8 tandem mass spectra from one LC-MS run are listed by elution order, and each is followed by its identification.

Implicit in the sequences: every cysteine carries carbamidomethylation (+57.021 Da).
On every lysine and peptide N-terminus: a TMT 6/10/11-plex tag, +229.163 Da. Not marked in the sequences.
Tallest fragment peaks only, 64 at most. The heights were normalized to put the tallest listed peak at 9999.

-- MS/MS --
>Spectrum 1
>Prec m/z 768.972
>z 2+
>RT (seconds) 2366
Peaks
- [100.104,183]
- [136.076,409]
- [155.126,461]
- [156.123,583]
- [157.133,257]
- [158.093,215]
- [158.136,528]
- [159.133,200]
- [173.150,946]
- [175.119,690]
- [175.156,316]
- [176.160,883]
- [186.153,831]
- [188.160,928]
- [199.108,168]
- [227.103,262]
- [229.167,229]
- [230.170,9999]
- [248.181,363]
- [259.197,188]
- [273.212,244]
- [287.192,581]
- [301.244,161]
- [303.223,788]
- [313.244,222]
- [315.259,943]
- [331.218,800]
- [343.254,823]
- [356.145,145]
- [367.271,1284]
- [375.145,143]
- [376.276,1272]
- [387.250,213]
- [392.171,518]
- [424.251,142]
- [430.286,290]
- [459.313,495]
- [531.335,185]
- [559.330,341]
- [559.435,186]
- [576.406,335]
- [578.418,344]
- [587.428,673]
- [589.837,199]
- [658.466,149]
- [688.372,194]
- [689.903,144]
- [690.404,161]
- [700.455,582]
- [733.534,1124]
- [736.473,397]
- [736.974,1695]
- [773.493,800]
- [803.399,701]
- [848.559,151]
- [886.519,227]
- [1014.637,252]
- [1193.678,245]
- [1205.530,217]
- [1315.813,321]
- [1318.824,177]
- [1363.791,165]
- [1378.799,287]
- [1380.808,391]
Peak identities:
* 230.170 = intact tag
* 315.259 = a1
* 343.254 = b1
* 376.276 = y1
* 430.286 = b2
* 531.335 = a3
* 559.330 = b3
* 688.372 = b4
* 733.534 = y2
* 803.399 = b5
* 848.559 = y3
* 1193.678 = y6
Candidate: ISEEDKK picked at isotope +1 - 99%
Protein's organism: Emiliania huxleyi
Observed mass: 1535.929 Da (M+1 peak)

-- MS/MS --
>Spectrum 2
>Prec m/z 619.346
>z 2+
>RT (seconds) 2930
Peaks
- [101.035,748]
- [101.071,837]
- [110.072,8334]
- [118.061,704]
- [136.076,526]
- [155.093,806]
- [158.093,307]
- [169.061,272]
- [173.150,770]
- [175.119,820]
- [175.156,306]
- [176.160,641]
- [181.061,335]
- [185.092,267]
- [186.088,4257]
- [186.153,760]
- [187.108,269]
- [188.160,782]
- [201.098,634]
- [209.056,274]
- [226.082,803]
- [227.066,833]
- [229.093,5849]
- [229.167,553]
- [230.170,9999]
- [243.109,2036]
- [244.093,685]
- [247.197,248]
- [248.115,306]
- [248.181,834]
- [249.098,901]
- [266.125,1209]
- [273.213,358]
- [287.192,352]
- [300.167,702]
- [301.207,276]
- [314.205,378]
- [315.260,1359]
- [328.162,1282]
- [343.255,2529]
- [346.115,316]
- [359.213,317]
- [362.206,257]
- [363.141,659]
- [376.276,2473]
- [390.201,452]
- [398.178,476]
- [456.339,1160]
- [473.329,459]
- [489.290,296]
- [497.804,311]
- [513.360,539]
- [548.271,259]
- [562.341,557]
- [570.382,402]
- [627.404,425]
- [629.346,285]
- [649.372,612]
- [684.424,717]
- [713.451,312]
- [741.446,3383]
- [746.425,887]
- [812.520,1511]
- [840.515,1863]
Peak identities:
* 101.071 = immonium Q
* 110.072 = immonium H
* 229.093 = int. GGGG
* 230.170 = intact tag
* 243.109 = y2-H2O
* 244.093 = y2-NH3
* 315.260 = a1
* 343.255 = b1
* 398.178 = y3
* 456.339 = b2
* 489.290 = b9²⁺
* 513.360 = b3
* 570.382 = b4
* 627.404 = b5
* 684.424 = b6
* 713.451 = a7
* 741.446 = b7
* 812.520 = a8
* 840.515 = b8
Candidate: LLGGGGGVHQN - 99%
Observed mass: 1236.677 Da
Termini: one end was not made by the enzyme

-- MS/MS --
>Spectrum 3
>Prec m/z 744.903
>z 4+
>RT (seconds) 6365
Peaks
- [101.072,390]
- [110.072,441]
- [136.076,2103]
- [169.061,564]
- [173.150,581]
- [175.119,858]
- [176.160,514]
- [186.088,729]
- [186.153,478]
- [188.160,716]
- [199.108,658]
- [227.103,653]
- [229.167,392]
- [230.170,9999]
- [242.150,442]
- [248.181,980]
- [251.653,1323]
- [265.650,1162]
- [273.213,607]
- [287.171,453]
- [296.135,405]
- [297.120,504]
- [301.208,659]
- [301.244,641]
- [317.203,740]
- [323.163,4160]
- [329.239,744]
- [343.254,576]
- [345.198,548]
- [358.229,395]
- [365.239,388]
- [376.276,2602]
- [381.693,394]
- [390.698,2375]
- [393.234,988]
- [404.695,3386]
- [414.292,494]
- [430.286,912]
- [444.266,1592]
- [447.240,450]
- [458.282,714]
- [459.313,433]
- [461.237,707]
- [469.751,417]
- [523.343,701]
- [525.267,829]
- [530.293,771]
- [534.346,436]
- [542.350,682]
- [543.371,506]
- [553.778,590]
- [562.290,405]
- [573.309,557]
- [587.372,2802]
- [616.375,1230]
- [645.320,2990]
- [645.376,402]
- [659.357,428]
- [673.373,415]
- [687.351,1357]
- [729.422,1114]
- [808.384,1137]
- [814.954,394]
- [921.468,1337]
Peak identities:
* 101.072 = immonium Q
* 110.072 = immonium H
* 136.076 = immonium Y
* 186.088 = int. QG
* 199.108 = int. PE-CO
* 227.103 = int. PE
* 230.170 = intact tag
* 242.150 = int. LQ
* 265.650 = b2²⁺
* 323.163 = b3²⁺
* 365.239 = a1
* 376.276 = y1
* 393.234 = b1
* 404.695 = b4²⁺
* 459.313 = int. TK
* 461.237 = b5²⁺
* 523.343 = y5²⁺
* 525.267 = b6²⁺
* 530.293 = b2
* 553.778 = b7²⁺
* 587.372 = y3
* 616.375 = y7²⁺
* 645.320 = b3
* 645.376 = int. GETK
* 729.422 = y9²⁺
* 808.384 = b4
* 814.954 = y11²⁺
* 921.468 = b5
Candidate: YHDYLQGQIGNPEGETKPNK picked at isotope +1 - 99%
Observed mass: 2975.583 Da (M+1 peak)

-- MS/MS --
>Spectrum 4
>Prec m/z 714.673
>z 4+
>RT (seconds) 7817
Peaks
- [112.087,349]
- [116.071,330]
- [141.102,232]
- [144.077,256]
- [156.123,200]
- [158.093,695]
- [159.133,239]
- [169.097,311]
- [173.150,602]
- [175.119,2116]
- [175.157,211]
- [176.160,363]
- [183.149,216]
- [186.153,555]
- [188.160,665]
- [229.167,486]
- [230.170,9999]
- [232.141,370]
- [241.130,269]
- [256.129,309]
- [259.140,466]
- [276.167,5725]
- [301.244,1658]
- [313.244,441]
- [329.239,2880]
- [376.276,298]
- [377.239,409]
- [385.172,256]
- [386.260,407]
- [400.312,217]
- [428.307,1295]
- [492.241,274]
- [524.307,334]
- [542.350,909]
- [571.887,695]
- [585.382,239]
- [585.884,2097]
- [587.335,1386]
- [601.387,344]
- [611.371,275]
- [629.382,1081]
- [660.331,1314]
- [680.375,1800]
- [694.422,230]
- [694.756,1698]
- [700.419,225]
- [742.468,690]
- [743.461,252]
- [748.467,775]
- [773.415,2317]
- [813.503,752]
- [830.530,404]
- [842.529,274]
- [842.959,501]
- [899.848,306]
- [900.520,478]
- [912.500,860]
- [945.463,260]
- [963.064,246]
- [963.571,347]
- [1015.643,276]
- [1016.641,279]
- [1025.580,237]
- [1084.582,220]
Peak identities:
* 112.087 = immonium R-NH3
* 141.102 = int. PA-CO
* 158.093 = y1-NH3
* 169.097 = int. PA
* 175.119 = y1
* 230.170 = intact tag
* 256.129 = int. PAS
* 259.140 = y2-NH3
* 276.167 = y2
* 301.244 = a1
* 329.239 = b1
* 385.172 = int. PASE
* 400.312 = a2
* 428.307 = b2
* 492.241 = y4
* 542.350 = b3
* 585.884 = b7²⁺
* 587.335 = int. DGKG
* 601.387 = a4
* 611.371 = b4-H2O
* 629.382 = b4
* 660.331 = y6
* 680.375 = y11²⁺
* 694.756 = b14³⁺
* 742.468 = b5
* 748.467 = b10²⁺
* 773.415 = y7
* 813.503 = b6
* 842.959 = y14²⁺
* 945.463 = y9
Candidate: VVNSLAKPIDGKGDIPASETR picked at isotope +1 - 99%
Protein's organism: Emiliania huxleyi
Observed mass: 2854.663 Da (M+1 peak)

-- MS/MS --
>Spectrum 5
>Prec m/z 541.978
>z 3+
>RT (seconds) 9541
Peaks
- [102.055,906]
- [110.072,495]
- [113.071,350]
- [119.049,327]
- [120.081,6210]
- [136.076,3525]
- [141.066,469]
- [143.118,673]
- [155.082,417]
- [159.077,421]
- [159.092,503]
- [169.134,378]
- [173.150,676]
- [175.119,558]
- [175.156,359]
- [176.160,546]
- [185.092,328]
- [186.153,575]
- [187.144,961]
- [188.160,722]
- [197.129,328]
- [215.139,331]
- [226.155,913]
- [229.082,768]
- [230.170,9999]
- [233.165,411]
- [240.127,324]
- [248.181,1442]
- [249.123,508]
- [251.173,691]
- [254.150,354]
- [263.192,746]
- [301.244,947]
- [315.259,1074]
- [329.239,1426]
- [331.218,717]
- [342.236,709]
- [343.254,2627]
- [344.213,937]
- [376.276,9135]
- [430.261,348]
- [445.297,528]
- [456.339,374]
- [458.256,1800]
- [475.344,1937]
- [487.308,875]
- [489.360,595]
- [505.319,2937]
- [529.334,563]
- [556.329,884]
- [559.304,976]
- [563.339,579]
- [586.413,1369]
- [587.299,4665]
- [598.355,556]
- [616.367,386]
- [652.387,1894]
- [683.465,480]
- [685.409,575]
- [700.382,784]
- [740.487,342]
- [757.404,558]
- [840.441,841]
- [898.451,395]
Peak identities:
* 102.055 = immonium E
* 120.081 = immonium F
* 141.066 = int. GT-H2O
* 159.077 = int. GT
* 187.144 = int. TL-CO
* 197.129 = int. TL-H2O
* 215.139 = int. TL
* 230.170 = intact tag
* 344.213 = b1
* 376.276 = y1
* 430.261 = a2
* 458.256 = b2
* 487.308 = y2-H2O
* 505.319 = y2
* 559.304 = a3
* 587.299 = b3
* 652.387 = y3
* 700.382 = b4
* 757.404 = b5
* 840.441 = b6-H2O
Candidate: NNEIGTLFEK picked at isotope +1 - 99%
Observed mass: 1622.912 Da (M+1 peak)

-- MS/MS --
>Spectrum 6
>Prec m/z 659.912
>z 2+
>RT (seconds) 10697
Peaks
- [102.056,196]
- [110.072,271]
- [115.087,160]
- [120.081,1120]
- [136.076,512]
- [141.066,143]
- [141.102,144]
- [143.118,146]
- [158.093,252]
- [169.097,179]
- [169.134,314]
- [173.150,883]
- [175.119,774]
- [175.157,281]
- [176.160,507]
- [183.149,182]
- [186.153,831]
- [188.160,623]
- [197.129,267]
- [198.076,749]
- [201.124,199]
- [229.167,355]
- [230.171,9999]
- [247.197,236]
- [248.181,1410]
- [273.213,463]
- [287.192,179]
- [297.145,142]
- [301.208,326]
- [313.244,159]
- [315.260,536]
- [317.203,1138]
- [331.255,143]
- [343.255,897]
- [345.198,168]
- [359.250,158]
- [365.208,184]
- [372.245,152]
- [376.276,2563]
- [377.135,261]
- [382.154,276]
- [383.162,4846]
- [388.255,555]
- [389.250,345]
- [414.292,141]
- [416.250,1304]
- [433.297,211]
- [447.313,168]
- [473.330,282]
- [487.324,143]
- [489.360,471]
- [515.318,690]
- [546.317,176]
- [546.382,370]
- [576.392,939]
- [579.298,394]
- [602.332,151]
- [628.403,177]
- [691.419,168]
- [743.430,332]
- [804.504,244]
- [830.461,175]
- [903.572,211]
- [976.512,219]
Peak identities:
* 230.171 = intact tag
* 359.250 = y1-NH3
* 376.276 = y1
* 388.255 = a1
* 416.250 = b1
* 487.324 = a2
* 489.360 = y2
* 515.318 = b2
* 576.392 = y3
* 628.403 = b3
* 691.419 = y4
* 743.430 = b4
* 804.504 = y5
* 830.461 = b5
* 903.572 = y6
Candidate: WVIDSLK - 99%
Observed mass: 1317.809 Da
Termini: one end was not made by the enzyme

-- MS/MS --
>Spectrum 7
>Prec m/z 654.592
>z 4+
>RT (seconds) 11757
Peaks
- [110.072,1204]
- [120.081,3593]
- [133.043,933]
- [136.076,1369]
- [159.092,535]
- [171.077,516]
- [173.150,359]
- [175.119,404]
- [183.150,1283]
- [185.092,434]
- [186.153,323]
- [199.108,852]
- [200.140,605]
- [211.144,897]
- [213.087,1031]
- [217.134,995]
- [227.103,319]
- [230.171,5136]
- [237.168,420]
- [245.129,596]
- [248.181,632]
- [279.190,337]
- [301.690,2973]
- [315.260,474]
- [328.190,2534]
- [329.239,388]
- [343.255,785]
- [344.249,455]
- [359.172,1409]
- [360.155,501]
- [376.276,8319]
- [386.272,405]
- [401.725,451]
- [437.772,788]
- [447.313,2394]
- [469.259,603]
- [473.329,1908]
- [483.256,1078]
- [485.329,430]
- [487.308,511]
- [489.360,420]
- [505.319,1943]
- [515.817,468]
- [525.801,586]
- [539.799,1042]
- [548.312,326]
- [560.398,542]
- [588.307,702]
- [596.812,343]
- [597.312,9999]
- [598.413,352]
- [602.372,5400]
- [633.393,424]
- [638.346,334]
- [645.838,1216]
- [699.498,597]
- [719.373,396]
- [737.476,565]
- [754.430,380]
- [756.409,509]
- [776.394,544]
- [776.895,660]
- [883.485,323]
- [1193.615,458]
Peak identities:
* 120.081 = immonium F
* 133.043 = immonium C(cam)
* 136.076 = immonium Y
* 185.092 = int. DP-CO
* 199.108 = int. TP
* 213.087 = int. DP
* 217.134 = int. PF-CO
* 227.103 = int. PE
* 230.171 = intact tag
* 245.129 = int. PF
* 301.690 = y3²⁺
* 328.190 = b4²⁺
* 359.172 = int. PFN
* 360.155 = int. DPF
* 376.276 = y1
* 386.272 = b1
* 401.725 = b5²⁺
* 483.256 = b6²⁺
* 487.308 = y2-H2O
* 505.319 = y2
* 539.799 = b7²⁺
* 588.307 = b8-H2O²⁺
* 597.312 = b8²⁺
* 602.372 = y3
* 638.346 = b4-NH3
* 645.838 = b9²⁺
* 719.373 = b10²⁺
* 776.394 = b11²⁺
* 776.895 = b11²⁺+i
* 1193.615 = b8
Candidate: RPGDFYLDPFNLCSTPEK picked at isotope +1 - 99%
Protein's organism: Emiliania huxleyi
Observed mass: 2614.339 Da (M+1 peak)

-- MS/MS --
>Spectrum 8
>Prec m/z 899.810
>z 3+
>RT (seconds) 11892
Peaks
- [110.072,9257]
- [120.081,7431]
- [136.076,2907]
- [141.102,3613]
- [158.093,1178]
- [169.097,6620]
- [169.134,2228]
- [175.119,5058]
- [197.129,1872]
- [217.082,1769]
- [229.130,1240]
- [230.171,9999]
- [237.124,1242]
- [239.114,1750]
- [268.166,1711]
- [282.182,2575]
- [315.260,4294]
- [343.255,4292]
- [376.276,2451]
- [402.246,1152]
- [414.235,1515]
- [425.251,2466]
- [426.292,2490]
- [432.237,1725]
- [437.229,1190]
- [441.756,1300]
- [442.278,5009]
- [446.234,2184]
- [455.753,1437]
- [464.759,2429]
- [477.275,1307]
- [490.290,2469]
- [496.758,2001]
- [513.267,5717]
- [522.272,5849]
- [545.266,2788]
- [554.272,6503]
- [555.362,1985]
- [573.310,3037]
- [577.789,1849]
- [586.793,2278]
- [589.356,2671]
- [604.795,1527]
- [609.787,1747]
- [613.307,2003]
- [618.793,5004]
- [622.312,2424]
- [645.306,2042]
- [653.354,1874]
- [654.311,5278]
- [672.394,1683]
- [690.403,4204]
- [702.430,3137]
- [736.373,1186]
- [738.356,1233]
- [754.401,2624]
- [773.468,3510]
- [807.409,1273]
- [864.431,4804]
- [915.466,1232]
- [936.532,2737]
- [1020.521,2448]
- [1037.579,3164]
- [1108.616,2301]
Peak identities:
* 110.072 = immonium H
* 120.081 = immonium F
* 136.076 = immonium Y
* 141.102 = int. AP-CO
* 158.093 = y1-NH3
* 169.097 = int. AP
* 169.134 = int. PV-CO
* 175.119 = y1
* 197.129 = int. PV
* 217.082 = int. TD
* 229.130 = y2-NH3
* 230.171 = intact tag
* 239.114 = int. TH
* 268.166 = int. PVA
* 282.182 = int. PAL
* 315.260 = a1
* 343.255 = b1
* 425.251 = y4-NH3
* 426.292 = b2-CH4SO
* 437.229 = b5-H2O²⁺
* 442.278 = y4
* 446.234 = b5²⁺
* 490.290 = b2
* 496.758 = b6²⁺
* 545.266 = b7-H2O²⁺
* 554.272 = b7²⁺
* 555.362 = y5
* 589.356 = b3-CH4SO
* 609.787 = b8-H2O²⁺
* 618.793 = b8²⁺
* 645.306 = b9-H2O²⁺
* 653.354 = b3
* 654.311 = b9²⁺
* 690.403 = b4-CH4SO
* 702.430 = y6
* 736.373 = y20³⁺
* 738.356 = b11²⁺
* 754.401 = b4
* 773.468 = y7
* 936.532 = y8
* 1037.579 = y9
* 1108.616 = y10
Candidate: IM(+15.99)YTHTDEAPALATYAFLPVAR picked at isotope +1 - 99%
Observed mass: 2696.408 Da (M+1 peak)

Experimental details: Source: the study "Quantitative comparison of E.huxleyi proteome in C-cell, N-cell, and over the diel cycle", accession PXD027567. Species sampled: Emiliania huxleyi. Peptides were produced with trypsin as the protease. Acquisition: HCD on Q Exactive HF.